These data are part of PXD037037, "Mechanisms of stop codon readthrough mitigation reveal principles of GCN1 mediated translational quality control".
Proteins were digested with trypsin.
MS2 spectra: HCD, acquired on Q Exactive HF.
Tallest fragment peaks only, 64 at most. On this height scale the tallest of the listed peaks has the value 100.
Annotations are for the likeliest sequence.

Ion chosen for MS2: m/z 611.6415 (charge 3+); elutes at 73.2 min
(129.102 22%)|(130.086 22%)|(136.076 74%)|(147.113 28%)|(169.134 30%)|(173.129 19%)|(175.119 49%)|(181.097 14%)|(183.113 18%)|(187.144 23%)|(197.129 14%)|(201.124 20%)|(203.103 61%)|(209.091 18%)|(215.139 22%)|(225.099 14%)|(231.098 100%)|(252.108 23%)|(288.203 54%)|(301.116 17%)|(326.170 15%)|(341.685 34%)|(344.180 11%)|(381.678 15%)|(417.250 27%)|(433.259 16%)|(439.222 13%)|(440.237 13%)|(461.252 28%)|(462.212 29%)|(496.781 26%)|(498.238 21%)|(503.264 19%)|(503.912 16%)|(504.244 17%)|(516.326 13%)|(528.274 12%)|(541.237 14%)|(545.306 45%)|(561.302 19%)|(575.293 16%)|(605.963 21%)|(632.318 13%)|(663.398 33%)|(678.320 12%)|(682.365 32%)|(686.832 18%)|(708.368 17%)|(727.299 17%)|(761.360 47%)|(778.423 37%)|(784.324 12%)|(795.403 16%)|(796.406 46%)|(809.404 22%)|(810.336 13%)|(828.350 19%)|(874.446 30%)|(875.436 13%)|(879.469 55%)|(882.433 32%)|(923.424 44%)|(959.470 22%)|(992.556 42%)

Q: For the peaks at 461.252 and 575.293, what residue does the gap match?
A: The residue matching the gap of 114.041 is asparagine (N), residue mass 114.043.

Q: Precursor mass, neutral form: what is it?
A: Applying (m/z − 1.00728) × 3 yields 1831.903 Da.

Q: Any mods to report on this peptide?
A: Yes. The peptide carries the following: cyclisation to pyroglutamate on the N-terminus.

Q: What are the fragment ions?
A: 175.119 is y(1) +R, 288.203 is y(2) +L, 417.250 is y(3) +E, 545.306 is y(4) +Q, 682.365 is y(5) +H, 341.685 is y(5) 2+, 796.406 is y(6) +N, 959.470 is y(7) +Y, 686.832 is y(11) 2+, 503.912 is y(12) 3+ +H, 461.252 is b(4), 575.293 is b(5) +N, 632.318 is b(6) +G, 761.360 is b(7) +E, 874.446 is b(8) +I, 528.274 is y(4)-NH3, 678.320 is y(11)-NH3 2+, 183.113 is a(2), 433.259 is a(4), 605.963 is prec-NH3 3+, 301.116 is internal NGE, 136.076 is imm. Y, 504.244 is y(12) 3+ 13C

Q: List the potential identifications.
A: [-17.0265]-QVIHNGEIYNHQELR (prob. 0.99)